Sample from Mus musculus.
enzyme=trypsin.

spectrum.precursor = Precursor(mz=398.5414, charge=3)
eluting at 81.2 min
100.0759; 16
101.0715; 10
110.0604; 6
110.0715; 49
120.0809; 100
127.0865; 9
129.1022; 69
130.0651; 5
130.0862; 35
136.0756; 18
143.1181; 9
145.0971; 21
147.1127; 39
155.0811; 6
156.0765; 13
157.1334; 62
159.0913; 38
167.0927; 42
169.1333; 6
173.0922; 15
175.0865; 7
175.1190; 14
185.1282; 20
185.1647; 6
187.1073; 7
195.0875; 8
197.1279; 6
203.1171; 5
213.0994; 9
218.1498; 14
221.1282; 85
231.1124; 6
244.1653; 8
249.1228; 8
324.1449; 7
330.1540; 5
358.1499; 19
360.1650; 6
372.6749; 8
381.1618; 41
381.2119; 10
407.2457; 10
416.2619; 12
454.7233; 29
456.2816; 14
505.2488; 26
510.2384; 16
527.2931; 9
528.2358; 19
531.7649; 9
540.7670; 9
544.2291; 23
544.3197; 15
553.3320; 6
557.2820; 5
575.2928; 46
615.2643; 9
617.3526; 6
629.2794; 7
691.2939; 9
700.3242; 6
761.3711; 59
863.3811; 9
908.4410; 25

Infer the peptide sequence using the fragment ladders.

The precursor ion at m/z 398.5414 carries charge 3+, so its neutral mass is 1192.602 Da.

y ions, from the C-terminus, starting at water plus a proton (19.018):
y1 147.1127: +128.0949 = K
y2 218.1498: +71.0371 = A
y3 381.2119: +163.0621 = Y
y4 575.2928: +194.0809 = H(+57.02)
y5 761.3711: +186.0783 = W
y6 908.4410: +147.0699 = F
Mass difference, last y ion to MH+: 285.17 = a gap (residues unknown)

So far the sequence reads [285.17]FWH(cam)YAK, with masses in place of the unread parts.

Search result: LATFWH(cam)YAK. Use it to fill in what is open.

LAT weighs 285.169, for the gap of 285.17.
The peptide's calculated mass is 1192.603 Da.

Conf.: 0.90
Fragment ions: 110.0715: H immonium, 120.0809: F immonium, 129.1022: y1-18, 130.0862: y1-17, 136.0756: Y immonium, 145.0971: AT-28 internal, 147.1127: y1, 155.0811: AT-18 internal, 157.1334: a2, 159.0913: W immonium, 173.0922: AT internal, 185.1282: b2, 218.1498: y2, 221.1282: TF-28 internal, 231.1124: TF-18 internal, 249.1228: TF internal, 330.1540: H(cam)Y-28 internal, 358.1499: H(cam)Y internal, 372.6749: y5-17^2+, 381.2119: y3, 454.7233: y6^2+, 505.2488: y7^2+, 528.2358: FWH(cam) internal, 531.7649: y8-18^2+, 540.7670: y8^2+, 544.2291: WH(cam)Y internal, 557.2820: y4-18, 575.2928: y4, 615.2643: WH(cam)YA internal, 629.2794: TFWH(cam) internal, 691.2939: FWH(cam)Y internal, 761.3711: y5, 908.4410: y6